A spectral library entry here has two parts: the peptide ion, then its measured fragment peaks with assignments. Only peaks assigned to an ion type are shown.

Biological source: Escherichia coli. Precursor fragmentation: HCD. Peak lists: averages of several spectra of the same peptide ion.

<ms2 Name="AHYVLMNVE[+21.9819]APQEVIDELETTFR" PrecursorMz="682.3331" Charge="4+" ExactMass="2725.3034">
<mz>102.055 104.053 110.071 120.081 175.119 209.104 355.160 372.166 423.235 471.235 524.283 584.320 635.316 653.325 752.840 766.408 829.404 895.452 899.930 1010.482</mz>
<y>27 12 100 44 27 46 13 41 13 27 37 26 13 39 19 12 13 12 14 20</y>
<ion>"imm E" "imm M" "imm H" "imm F" "y1+" "b2+" "int(PQE)" "b3+" "y3+" "b4+" "y4+" "b5+" "y5-H2O+" "y5+" "b13++" "y6+" "b7+" "y7+" "y15++" "y8+"</ion>
</ms2>
Certainty: very high, 99%